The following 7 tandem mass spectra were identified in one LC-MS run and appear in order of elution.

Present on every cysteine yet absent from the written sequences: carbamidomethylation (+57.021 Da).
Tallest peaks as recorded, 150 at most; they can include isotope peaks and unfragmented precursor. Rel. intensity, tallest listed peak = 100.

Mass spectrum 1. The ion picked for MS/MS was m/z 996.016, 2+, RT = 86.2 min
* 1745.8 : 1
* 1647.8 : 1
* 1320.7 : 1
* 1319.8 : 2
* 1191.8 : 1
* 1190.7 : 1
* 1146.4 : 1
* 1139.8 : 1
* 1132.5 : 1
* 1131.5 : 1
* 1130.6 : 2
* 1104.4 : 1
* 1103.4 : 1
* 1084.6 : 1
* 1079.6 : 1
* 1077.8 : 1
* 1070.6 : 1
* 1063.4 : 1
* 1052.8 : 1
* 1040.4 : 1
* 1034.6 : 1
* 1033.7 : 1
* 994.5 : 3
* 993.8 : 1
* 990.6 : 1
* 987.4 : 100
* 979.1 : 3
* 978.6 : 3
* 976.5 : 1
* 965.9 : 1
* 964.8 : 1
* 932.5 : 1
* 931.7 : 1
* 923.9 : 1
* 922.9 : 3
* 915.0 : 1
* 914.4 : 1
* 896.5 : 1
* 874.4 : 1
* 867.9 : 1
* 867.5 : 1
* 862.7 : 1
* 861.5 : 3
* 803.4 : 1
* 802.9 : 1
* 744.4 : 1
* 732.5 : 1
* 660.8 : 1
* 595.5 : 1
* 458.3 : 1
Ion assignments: 861.5 y7, 1130.6 b10, 987.4 precursor-18^2, 862.7 y7+i, 1131.5 b10+i
Peptide matches: {"EQEGIDELTDEHHLVVK": 0.90}
Theoretical neutral mass: 1989.9643 Da
Explained intensity: 73%
Bonds covered: 1 of 16
Protein: Sulfur relay protein, TusE/DsrC/DsvC family (dsmv_0536, S7TGE7)
Protein's organism: Desulfococcus multivorans
Precursor neutral mass: 1990.017 Da

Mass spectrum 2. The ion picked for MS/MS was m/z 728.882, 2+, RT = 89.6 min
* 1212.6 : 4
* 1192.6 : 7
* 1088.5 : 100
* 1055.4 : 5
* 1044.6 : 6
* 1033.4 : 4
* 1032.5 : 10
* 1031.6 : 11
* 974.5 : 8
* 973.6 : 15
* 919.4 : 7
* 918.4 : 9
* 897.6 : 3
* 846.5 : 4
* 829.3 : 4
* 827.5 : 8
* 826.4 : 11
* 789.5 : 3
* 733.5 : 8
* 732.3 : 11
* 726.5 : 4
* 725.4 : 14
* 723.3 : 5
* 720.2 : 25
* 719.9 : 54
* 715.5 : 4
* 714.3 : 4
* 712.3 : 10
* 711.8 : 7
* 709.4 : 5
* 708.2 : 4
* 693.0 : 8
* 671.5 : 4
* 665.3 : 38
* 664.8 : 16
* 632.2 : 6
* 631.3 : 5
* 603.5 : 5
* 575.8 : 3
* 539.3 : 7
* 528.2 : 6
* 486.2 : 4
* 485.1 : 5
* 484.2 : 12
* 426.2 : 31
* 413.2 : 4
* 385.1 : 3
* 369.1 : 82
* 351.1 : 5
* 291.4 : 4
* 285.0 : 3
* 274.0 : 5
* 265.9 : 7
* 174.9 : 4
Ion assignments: 369.1 y3, 426.2 y4, 539.3 y5, 725.4 y7, 826.4 y8, 973.6 y9, 1044.6 y10, 665.3 y12^2, 413.2 b4, 484.2 b5, 631.3 b6, 732.3 b7, 789.5 b8, 918.4 b9, 1031.6 b10, 1088.5 b11, 351.1 y3-18, 714.3 b7-18, 719.9 precursor-18^2, 726.5 y7+i, 974.5 y9+i
Peptide matches: {"AGHFAFTGELGPPR": 0.99}
Theoretical neutral mass: 1455.7259 Da
Explained intensity: 68%
Bonds covered: 9 of 13
Protein: Methylenetetrahydrofolate reductase (dsmv_0357, S7TNZ8)
Protein's organism: Desulfococcus multivorans
Precursor neutral mass: 1455.749 Da

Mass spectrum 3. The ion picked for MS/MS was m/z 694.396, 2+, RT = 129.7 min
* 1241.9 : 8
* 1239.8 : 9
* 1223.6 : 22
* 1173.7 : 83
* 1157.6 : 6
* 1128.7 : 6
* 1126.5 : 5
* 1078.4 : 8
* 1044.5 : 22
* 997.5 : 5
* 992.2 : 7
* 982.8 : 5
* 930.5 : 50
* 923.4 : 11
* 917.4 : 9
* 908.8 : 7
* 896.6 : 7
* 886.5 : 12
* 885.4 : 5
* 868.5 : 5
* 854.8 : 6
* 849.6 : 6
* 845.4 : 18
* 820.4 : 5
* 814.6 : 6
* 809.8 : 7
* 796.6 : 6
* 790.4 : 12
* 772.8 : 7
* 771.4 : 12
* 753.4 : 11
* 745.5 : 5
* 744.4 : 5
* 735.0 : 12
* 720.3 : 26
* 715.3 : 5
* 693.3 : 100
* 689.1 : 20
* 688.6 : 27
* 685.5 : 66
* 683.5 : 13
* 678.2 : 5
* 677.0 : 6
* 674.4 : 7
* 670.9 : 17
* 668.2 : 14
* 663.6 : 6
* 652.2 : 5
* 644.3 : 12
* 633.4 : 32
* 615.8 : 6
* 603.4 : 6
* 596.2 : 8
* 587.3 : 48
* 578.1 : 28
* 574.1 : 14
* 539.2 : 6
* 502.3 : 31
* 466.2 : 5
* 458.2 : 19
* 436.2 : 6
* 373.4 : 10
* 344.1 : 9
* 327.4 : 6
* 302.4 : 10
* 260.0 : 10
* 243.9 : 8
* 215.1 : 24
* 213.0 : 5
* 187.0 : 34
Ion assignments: 260.0 y2, 373.4 y3, 502.3 y4, 633.4 y5, 720.3 y6, 930.5 y8, 1044.5 y9, 1173.7 y10, 587.3 y10^2, 644.3 y11^2, 215.1 b2, 344.1 b3, 458.2 b4, 668.2 b6, 886.5 b8, 868.5 b8-18, 997.5 b9-18, 1223.6 b11-18, 187.0 a2, 685.5 precursor-18^2
Peptide matches: {"TIENPLSMEILK": 0.99}
Theoretical neutral mass: 1386.7429 Da
Explained intensity: 50%
Bonds covered: 9 of 11
Protein: Chaperone protein ClpB (clpB, S7V3I0)
Protein's organism: Desulfococcus multivorans
Precursor neutral mass: 1386.777 Da

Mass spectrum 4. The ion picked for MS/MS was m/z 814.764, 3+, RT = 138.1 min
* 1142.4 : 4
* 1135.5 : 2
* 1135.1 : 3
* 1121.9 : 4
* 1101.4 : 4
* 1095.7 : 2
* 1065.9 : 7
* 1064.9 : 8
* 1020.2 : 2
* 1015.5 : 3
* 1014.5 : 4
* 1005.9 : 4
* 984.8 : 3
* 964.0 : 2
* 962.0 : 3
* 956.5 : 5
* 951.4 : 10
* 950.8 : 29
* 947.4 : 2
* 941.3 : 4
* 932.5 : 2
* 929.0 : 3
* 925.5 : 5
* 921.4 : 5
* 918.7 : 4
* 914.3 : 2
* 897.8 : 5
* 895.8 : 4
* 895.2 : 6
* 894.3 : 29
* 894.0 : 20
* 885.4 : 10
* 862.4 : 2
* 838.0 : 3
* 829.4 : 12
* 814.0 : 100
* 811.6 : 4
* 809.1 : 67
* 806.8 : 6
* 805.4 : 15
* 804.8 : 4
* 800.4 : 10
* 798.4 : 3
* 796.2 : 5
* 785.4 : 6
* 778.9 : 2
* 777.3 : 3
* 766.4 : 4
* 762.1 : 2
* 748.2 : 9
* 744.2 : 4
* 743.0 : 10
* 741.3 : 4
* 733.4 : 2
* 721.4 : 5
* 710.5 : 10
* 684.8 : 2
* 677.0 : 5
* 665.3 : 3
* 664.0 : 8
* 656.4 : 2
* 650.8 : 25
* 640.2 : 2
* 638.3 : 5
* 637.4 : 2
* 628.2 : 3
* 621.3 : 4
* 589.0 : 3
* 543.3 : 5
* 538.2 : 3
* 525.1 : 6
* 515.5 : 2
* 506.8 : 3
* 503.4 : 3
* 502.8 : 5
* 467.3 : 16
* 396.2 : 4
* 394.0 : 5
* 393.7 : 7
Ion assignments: 467.3 y7^2, 650.8 y11^2, 894.3 y15^2, 950.8 y16^2, 1014.5 y17^2, 1064.9 y18^2, 710.5 y18^3, 748.2 y19^3, 543.3 b5, 656.4 b6, 785.4 b7, 956.5 b9, 829.4 y14^2 or b15^2, 885.4 y15-17^2 or y15-18^2, 809.1 precursor-18^3
Peptide matches: {"ISITQIEGNWPQAAFPNREDR": 0.99}
Theoretical neutral mass: 2441.2088 Da
Explained intensity: 38%
Bonds covered: 9 of 20
Protein: Aldehyde ferredoxin oxidoreductase (dsmv_2380, S7V1W3)
Protein's organism: Desulfococcus multivorans
Precursor neutral mass: 2441.270 Da

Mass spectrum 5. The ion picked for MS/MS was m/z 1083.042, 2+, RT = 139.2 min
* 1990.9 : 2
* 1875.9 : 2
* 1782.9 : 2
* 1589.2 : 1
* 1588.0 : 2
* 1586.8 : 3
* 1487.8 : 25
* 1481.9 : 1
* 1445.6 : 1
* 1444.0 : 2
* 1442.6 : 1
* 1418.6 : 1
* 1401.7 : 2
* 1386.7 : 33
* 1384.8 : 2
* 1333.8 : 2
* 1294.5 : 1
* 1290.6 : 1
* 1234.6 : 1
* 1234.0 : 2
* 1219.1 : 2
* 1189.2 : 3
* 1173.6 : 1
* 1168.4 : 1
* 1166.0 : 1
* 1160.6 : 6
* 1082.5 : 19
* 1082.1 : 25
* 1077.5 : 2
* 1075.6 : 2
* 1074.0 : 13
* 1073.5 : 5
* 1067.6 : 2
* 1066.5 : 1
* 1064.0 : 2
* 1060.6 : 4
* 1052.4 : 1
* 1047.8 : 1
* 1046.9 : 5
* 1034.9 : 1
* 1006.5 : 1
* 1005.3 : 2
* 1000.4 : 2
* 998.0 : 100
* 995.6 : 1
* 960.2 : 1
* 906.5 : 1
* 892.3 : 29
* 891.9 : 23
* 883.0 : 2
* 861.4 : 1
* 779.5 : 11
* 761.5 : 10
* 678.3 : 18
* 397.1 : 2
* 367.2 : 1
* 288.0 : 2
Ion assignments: 288.0 y2, 1160.6 y10, 1386.7 y12, 1487.8 y13, 1586.8 y14, 892.3 y16^2, 998.0 y18^2, 678.3 b7, 779.5 b8, 883.0 y16-18^2, 761.5 b8-18, 1074.0 precursor-18^2
Peptide matches: {"VAPDPVVTPEPTETELAMLR": 0.90}
Theoretical neutral mass: 2164.1086 Da
Explained intensity: 64%
Bonds covered: 7 of 19
Protein: Coenzyme A transferase (dsmv_2388, S7TTS3)
Protein's organism: Desulfococcus multivorans
Precursor neutral mass: 2164.069 Da

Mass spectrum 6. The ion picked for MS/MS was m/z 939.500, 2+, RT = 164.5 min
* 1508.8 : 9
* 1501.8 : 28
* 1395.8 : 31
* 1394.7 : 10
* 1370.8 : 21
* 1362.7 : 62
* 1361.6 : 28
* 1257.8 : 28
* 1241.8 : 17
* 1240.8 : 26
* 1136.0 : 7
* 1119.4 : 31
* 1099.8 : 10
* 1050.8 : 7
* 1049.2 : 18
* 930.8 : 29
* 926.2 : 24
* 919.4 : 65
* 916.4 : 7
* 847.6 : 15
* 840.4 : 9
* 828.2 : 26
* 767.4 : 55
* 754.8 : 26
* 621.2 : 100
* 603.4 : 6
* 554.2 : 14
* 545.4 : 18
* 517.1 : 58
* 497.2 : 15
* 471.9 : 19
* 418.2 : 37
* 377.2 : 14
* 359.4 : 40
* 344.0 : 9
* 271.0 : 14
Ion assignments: 377.2 y3, 621.2 y5, 1049.2 y9, 1361.6 y12, 1508.8 y13, 754.8 y13^2, 271.0 b3, 517.1 b5, 1257.8 b12, 1370.8 b13, 1501.8 b14, 603.4 y5-18, 919.4 y8-17
Peptide matches: {"GVNVFPSQIESVLMETK": 0.90}
Theoretical neutral mass: 1876.9605 Da
Explained intensity: 44%
Bonds covered: 7 of 16
Protein: Phenylacetate-coenzyme A ligase (dsmv_0919, S7VJZ9)
Protein's organism: Desulfococcus multivorans
Precursor neutral mass: 1876.985 Da

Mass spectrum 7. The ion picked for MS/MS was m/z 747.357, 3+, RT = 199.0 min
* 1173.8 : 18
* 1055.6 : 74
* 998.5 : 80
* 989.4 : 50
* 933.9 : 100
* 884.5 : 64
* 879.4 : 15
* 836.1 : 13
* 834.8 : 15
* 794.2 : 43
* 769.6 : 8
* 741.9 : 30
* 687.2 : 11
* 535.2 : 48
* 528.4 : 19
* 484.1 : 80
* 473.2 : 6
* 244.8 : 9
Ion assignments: 836.1 y6, 484.1 y7^2, 769.6 y12^2, 834.8 y13^2, 884.5 y14^2, 933.9 y15^2, 998.5 y16^2, 244.8 b2, 473.2 b4, 989.4 y16-18^2
Peptide matches: {"MLEVVMDLLQTMREDCEK": 0.90}
Theoretical neutral mass: 2239.0357 Da
Explained intensity: 62%
Bonds covered: 7 of 17
Protein: Adenylylsulfate reductase, alpha subunit (dsmv_0618, S7UU91)
Protein's organism: Desulfococcus multivorans
Precursor neutral mass: 2239.049 Da

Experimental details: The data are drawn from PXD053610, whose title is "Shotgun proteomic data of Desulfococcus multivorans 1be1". This one is from Desulfococcus multivorans DSM 2059. Recorded for this sample: strain: 1be1 (DSM 2059); material: cells; extract: whole-cell lysate, tryptic digest (soluble proteins, shotgun). Digestion: trypsin. Which instrument? Bruker Daltonics amaZon series. Expect fragment mass errors of up to 0.5 m/z.